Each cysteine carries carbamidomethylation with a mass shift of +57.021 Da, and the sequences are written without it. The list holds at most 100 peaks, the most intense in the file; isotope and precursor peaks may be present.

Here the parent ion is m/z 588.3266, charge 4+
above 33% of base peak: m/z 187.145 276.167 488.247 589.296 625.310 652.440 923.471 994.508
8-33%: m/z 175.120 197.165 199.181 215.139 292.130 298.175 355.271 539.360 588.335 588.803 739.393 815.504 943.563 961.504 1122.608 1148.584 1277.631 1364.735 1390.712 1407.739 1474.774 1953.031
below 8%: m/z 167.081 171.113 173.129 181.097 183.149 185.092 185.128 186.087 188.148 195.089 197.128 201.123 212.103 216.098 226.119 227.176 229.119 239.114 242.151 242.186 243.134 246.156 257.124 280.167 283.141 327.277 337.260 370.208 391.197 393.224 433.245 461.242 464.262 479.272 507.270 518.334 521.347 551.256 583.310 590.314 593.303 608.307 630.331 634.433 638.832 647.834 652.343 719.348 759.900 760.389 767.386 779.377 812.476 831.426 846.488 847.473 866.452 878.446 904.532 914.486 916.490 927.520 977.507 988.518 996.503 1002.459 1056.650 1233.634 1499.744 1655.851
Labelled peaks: 175.120 (y1 +R), 276.167 (y2 +T), 391.197 (y3 +D), 488.247 (y4 +P), 625.310 (y5 +H), 866.452 (y7 +QI), 923.471 (y8 +G), 994.508 (y9 +A), 583.310 (y10^2+ +K[Carbamyl]), 647.834 (y11^2+ +E), 1407.739 (y12 +L), 242.186 (b2 +KL), 355.271 (b3 +L), 539.360 (b5 +PS), 652.440 (b6 +L), 815.504 (b7 +Y), 943.563 (b8 +Q), 1056.650 (b9 +L), 1148.584 (y10-NH3), 1277.631 (y11-NH3), 1390.712 (y12-NH3), 337.260 (b3-H2O), 521.347 (b5-H2O), 634.433 (b6-H2O), 327.277 (a3), 167.081 (int. PS-H2O), 173.129 (int. SL-CO), 185.092 (int. PS), 186.087 (int. GQ), 199.181 (int. LL-CO), 201.123 (int. SL), 215.139 (int. LE-CO), 227.176 (int. LL), 242.151 (int. QL), 243.134 (int. LE), 257.124 (int. AGQ), 280.167 (int. LPS-H2O), 292.130 (int. YQ), 298.175 (int. LPS), 370.208 (int. AGQI), 461.242 (int. PSLY), 589.296 (int. PSLYQ)
Sequence: KLLPSLYQLEK[Carbamyl]AGQIHPDTR [tentative, 45%] / KLLPSLYQLEK[Carbamyl]AGQLHPDTR [tentative, 45%]
Observed mass: 2349.277 Da

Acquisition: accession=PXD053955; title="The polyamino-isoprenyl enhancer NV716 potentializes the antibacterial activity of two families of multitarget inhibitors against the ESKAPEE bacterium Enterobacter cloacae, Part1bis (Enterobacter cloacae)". The sample was taken from Enterobacter cloacae. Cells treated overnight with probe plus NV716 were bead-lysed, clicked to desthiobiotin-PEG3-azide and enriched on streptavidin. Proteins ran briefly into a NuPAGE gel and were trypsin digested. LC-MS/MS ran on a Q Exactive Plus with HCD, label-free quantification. Sample details: strain: ATCC 23355; material: cell lysate; extract: streptavidin enrichment of click-labelled proteins. Protease for the digest: trypsin. Tandem mass spectra were obtained on Q Exactive Plus. Fragment m/z values are singly charged equivalents where a charge could be assigned, and as recorded otherwise.